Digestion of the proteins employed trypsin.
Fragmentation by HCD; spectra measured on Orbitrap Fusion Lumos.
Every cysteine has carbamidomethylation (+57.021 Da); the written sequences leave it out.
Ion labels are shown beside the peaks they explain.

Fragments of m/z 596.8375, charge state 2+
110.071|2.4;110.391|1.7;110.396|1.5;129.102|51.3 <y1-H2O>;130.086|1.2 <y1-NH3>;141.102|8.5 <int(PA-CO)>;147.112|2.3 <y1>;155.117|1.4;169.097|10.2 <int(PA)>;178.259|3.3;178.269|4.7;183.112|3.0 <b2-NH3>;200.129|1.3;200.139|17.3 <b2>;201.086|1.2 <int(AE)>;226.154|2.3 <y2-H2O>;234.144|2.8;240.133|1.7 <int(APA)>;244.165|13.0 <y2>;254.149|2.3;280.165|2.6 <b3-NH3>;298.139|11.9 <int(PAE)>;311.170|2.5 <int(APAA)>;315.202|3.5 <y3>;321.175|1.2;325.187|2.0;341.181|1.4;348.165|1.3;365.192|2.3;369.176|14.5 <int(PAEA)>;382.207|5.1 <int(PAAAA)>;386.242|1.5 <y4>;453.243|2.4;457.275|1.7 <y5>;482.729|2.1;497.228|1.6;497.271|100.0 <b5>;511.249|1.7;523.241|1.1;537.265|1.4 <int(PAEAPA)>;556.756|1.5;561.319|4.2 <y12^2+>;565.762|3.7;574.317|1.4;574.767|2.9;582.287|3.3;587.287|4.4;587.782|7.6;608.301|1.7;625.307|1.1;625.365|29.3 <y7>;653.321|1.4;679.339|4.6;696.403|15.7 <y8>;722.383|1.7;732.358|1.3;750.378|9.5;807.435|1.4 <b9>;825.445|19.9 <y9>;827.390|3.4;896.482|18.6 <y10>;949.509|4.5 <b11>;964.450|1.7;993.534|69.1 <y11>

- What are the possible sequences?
  #1 AKPAEAPAAAAPK (prob. 99%)

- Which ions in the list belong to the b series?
  b2, b5, b9 and b11.

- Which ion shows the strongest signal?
  For m/z 497.271, the assignment is b5: the first 5 residues (AKPAE), charge 1+.

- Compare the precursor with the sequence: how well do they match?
  Computed m/z 596.8379, giving -0.6 ppm error.

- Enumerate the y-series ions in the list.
  y1, y2, y3, y4, y5, y7, y8, y9, y10, y11 and y12.